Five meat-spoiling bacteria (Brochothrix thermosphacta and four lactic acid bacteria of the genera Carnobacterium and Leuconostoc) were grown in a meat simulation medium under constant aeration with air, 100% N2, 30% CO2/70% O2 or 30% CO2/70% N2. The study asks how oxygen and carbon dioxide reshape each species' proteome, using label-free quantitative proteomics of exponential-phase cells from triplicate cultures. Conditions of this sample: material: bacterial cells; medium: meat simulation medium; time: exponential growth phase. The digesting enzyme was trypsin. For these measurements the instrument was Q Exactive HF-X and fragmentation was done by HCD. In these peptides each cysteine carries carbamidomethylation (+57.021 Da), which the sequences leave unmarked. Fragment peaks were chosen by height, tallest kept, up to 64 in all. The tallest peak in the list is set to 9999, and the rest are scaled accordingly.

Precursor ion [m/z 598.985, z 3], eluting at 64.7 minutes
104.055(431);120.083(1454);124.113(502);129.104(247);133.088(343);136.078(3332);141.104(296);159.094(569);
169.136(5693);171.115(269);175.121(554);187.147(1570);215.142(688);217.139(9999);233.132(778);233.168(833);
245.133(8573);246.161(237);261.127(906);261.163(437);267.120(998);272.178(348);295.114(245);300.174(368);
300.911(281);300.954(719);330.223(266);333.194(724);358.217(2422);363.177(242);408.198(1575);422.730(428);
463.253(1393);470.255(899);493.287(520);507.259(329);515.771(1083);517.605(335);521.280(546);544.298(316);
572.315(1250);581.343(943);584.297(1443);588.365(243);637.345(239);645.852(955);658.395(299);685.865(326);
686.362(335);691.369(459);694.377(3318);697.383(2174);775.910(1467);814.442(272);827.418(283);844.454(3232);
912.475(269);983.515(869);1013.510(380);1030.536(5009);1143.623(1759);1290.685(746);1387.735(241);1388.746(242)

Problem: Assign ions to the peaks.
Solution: 175.121 -> y1 +R | 246.161 -> y2 +A | 333.194 -> y3 +S | 470.255 -> y4 +H | 584.297 -> y5 +N | 697.383 -> y6 +L | 844.454 -> y7 +F | 422.730 -> y7++ | 1030.536 -> y8 +W | 515.771 -> y8++ | 1143.623 -> y9 +I | 572.315 -> y9++ | 1290.685 -> y10 +F | 645.852 -> y10++ | 1387.735 -> y11 +P | 694.377 -> y11++ | 463.253 -> y11+++ | 775.910 -> y12++ +Y | 517.605 -> y12+++ | 245.133 -> b2 +IM | 408.198 -> b3 +Y | 1013.510 -> y8-NH3 | 507.259 -> y8-NH3++ | 685.865 -> y11-NH3++ | 217.139 -> a2 | 233.132 -> int. YP-CO | 233.168 -> int. FI-CO | 261.127 -> int. YP | 261.163 -> int. FI | 267.120 -> int. MY-CO | 272.178 -> int. IW-CO | 295.114 -> int. MY | 300.174 -> int. IW | 358.217 -> int. PFI | 521.280 -> int. YPFI | 544.298 -> int. PFIW | 691.369 -> int. PFIWF | 104.055 -> imm M | 120.083 -> imm F | 136.078 -> imm Y | 159.094 -> imm W | 686.362 -> y11-NH3++ isotope | 1388.746 -> y11 isotope

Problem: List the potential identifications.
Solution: IMYPFIWFLNHSAR
Estimated probability: 99%
Lower-ranked matches: -